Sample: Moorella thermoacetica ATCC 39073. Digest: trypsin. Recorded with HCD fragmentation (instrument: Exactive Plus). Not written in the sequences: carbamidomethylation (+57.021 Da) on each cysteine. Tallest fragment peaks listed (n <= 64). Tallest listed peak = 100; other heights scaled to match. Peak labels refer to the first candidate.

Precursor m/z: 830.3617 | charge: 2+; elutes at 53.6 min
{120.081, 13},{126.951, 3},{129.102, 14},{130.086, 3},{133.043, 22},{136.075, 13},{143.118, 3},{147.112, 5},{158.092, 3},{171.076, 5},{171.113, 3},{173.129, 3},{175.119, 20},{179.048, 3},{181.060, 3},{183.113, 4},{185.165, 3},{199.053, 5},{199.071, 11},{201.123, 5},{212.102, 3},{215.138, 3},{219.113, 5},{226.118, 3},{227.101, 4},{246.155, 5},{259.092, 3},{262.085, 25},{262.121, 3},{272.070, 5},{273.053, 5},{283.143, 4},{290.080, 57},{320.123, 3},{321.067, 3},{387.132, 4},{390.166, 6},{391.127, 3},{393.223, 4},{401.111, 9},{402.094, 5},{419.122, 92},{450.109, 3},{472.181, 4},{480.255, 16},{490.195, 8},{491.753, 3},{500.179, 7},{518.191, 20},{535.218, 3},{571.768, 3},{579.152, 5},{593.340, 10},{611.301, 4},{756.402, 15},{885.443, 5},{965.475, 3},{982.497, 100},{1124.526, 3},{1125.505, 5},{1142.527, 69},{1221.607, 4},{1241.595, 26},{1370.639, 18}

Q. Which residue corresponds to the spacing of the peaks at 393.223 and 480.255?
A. A difference of 87.032 is observed; it matches serine (S), residue mass 87.032.

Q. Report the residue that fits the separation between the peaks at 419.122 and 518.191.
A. The gap comes to 99.069. The residue that fits is valine (V), residue mass 99.068.

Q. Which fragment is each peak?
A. y1 +R = 175.119 | y2 +A = 246.155 | y3 +F = 393.223 | y4 +S = 480.255 | y5 +I = 593.340 | y6 +Y = 756.402 | y7 +E = 885.443 | y8 +P = 982.497 | y8++ = 491.753 | y9 +C = 1142.527 | y9++ = 571.768 | y10 +V = 1241.595 | y11 +E = 1370.639 | b2 +CE = 290.080 | b3 +E = 419.122 | b4 +V = 518.191 | y1-NH3 = 158.092 | y8-NH3 = 965.475 | y9-H2O = 1124.526 | y9-NH3 = 1125.505 | b2-H2O = 272.070 | b3-H2O = 401.111 | b4-H2O = 500.179 | a1 = 133.043 | a2 = 262.085 | a3 = 391.127 | a4 = 490.195 | internal IS-CO = 173.129 | internal IS-H2O = 183.113 | internal IS = 201.123 | internal FA = 219.113 | internal PE = 227.101 | internal EE = 259.092 | internal CPE = 387.132 | internal PEY = 390.166 | immonium F = 120.081 | immonium Y = 136.075

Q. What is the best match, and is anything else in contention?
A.
1) CEEVCPEYISFAR: 99%

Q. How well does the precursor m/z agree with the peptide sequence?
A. A theoretical m/z of 830.3607 puts the error at +1.2 ppm.